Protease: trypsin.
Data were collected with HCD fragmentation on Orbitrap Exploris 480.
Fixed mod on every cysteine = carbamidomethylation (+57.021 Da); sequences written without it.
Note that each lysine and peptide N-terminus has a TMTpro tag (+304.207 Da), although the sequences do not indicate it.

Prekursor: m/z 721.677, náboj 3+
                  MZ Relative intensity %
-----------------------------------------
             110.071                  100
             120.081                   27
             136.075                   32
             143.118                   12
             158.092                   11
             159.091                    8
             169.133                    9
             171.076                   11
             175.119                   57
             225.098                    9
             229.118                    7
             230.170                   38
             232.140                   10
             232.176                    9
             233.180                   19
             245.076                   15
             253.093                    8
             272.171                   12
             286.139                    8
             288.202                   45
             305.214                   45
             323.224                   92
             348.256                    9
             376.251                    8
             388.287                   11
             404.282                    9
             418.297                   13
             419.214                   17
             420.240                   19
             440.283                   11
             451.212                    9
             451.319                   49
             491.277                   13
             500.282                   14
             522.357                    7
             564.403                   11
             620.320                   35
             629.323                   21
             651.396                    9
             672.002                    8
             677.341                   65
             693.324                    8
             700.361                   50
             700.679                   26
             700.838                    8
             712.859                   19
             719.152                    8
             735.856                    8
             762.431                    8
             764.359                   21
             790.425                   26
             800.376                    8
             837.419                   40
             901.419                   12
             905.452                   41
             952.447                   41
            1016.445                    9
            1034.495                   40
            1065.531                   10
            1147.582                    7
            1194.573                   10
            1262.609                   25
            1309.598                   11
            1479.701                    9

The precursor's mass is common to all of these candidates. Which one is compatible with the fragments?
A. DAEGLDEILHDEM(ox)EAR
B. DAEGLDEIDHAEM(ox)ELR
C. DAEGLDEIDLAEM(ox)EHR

Answer: B

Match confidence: 99%
Matched peaks:
110.071,imm H
158.092,y1-NH3
175.119,y1
225.098,int(DH-CO)
229.118,int(LD)
245.076,int(DE)
253.093,int(DH)
286.139,int(GLD)
288.202,y2
305.214,tag ion
419.214,y7-CH4SO(2+)
420.240,b1
451.212,y7(2+)
491.277,b2
500.282,y4-CH4SO
620.320,b3
629.323,y5-CH4SO
677.341,b4
693.324,y5
700.361,y6-CH4SO
735.856,b11(2+)
762.431,a5
764.359,y6
790.425,b5
800.376,b12(2+)
837.419,y7-CH4SO
901.419,y7
905.452,b6
952.447,y8-CH4SO
1016.445,y8
1034.495,b7
1065.531,y9-CH4SO
1147.582,b8
1194.573,y10-CH4SO
1262.609,b9
1309.598,y11-CH4SO
1479.701,y13-CH4SO